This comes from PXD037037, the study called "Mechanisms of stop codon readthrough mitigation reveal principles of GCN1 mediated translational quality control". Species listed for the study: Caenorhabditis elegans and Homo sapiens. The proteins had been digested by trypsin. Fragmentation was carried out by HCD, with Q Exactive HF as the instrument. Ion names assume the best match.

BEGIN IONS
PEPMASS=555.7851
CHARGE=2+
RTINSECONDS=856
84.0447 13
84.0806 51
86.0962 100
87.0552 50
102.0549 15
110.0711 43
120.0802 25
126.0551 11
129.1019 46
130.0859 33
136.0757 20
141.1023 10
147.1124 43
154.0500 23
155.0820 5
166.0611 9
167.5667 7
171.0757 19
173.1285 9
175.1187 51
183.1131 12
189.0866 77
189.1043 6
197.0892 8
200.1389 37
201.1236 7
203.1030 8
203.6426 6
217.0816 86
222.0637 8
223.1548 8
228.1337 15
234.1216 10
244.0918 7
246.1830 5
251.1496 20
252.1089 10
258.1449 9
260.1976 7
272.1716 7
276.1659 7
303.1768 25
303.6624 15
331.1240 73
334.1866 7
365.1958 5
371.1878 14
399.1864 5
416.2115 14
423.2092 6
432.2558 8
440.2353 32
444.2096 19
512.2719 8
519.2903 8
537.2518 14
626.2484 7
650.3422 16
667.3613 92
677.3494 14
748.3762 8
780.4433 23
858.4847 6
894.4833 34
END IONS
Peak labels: y1 +R = 175.1187, y2 +Q = 303.1768, y3 +H = 440.2353, y5 +IN = 667.3613, y5^2+ = 334.1866, y6 +L = 780.4433, y7 +N = 894.4833, y8^2+ +E = 512.2719, b2 +SE = 217.0816, b3 +N = 331.1240, b4 +L = 444.2096, y3-17 = 423.2092, y4-17 = 537.2518, a2 = 189.0866, a4 = 416.2115, int(NL-28) = 200.1389, int(NL) = 228.1337, int(EN) = 244.0918, int(NH) = 252.1089, imm E-18 = 84.0447, imm L/I = 86.0962, imm N = 87.0552, imm E = 102.0549, imm H = 110.0711
Sequence: SENLINHQR
Reliability: 0.99
PTMs: none | Intensity explained: 61% | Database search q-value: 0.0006 | Protein match: Zinc finger protein 184 (ZNF184, Q99676) | Organism: Homo sapiens | Observed mass: 1109.556 Da